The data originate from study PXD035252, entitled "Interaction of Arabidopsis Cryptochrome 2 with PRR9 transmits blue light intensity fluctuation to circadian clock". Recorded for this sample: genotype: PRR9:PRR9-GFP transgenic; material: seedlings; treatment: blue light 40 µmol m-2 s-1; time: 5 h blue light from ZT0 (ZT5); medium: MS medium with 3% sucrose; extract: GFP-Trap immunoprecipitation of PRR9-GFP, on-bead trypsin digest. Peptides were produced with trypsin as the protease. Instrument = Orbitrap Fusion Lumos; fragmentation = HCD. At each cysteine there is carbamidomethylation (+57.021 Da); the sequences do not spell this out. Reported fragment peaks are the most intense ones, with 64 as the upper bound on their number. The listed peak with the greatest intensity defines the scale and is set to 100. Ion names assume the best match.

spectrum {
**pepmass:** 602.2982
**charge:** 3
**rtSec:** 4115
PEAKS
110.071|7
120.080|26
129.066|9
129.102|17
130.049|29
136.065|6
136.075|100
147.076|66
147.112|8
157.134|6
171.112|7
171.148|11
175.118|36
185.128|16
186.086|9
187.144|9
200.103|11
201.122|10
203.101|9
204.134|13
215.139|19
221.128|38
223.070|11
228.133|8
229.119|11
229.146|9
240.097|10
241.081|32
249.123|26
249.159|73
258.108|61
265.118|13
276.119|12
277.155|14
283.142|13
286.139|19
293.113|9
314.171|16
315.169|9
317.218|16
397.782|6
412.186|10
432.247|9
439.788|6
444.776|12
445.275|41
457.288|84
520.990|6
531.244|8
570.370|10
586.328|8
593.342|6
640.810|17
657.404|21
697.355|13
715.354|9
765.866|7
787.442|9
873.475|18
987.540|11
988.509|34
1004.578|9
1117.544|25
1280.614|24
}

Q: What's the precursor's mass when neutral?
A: M = (m/z − 1.00728) × 3 = 1803.873 Da.

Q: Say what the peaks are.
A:
y1	175.118
y4	457.288
y4++	229.146
y5	570.370
y6	657.404
y8	873.475
y9	988.509
y10	1117.544
y11	1280.614
y11++	640.810
b2	277.155
a2	249.159
int IT-CO	187.144
int SI	201.122
int IT	215.139
int TF-CO	221.128
int TF	249.123
int YE-CO	265.118
int YE	293.113
int TFY	412.186
imm F	120.080
imm Y	136.075

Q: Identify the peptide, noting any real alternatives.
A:
- YITFYEDSESIPGKR: secure, 99%

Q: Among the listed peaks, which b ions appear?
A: b2.

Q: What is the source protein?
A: Phospholipid--sterol O-acyltransferase (PSAT, Q4VCM1), residues 521 to 535 (shared; other genes: 2).

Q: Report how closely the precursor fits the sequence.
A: Theoretical m/z = 602.2966, thus error = +2.7 ppm.

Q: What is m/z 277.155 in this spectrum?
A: m/z 277.155 is b2: the first 2 residues (YI), charge 1+.